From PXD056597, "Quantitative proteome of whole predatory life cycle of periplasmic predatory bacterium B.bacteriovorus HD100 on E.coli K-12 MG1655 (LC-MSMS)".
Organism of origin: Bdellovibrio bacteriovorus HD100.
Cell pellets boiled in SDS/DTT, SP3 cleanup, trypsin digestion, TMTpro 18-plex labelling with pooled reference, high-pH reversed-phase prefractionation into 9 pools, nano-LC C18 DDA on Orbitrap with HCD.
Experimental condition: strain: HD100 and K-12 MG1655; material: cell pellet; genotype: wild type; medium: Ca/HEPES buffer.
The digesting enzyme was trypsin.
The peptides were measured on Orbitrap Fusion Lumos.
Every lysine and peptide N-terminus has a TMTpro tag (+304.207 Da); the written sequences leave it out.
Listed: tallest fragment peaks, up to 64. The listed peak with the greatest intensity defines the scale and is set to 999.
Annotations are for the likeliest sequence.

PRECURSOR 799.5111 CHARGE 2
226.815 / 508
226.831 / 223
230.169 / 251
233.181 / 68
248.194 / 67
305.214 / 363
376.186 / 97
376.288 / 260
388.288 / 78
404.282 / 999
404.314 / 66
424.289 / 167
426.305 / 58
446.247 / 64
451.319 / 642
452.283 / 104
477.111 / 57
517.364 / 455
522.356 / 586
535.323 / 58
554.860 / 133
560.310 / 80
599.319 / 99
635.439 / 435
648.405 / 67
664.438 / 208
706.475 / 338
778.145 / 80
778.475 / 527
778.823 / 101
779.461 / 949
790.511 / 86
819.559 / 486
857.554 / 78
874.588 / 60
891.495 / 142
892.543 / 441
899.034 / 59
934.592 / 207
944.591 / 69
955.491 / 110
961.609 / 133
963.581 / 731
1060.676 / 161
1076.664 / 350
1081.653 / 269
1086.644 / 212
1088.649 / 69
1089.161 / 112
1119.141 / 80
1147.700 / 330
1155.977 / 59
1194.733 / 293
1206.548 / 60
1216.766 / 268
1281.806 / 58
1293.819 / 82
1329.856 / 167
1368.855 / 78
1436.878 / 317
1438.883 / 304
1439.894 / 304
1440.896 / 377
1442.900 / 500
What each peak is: 451.319 -> y1; 522.356 -> y2; 635.439 -> y3; 706.475 -> y4; 819.559 -> y5; 934.592 -> y6; 1081.653 -> y7; 1194.733 -> y8; 404.282 -> b1; 517.364 -> b2; 664.438 -> b3; 779.461 -> b4; 892.543 -> b5; 963.581 -> b6; 1076.664 -> b7; 1147.700 -> b8; 376.288 -> a1; 790.511 -> precursor-H2O++; 376.186 -> int. LFD; 305.214 -> cleaved tag
Possible sequences:
* VLFDLALAK | 0.99
Calculated mass: 1597.0100 Da | Mass error: -1.5 ppm | Explained intensity: 56% | Source protein: Putative phosphoglycerol transferase (Bd1676, Q6MMF7) | Location: 350-358 | Neutral mass: 1597.008 Da | Residues whose order the peaks leave open: none
Probable second peptide in the scan: FM[Oxidation]LQDLLGVVSPGLKR [z=3] - 599.319 -> b2; 955.491 -> b5; 961.609 -> y6; 1060.676 -> y7; 1216.766 -> y9; 1329.856 -> y10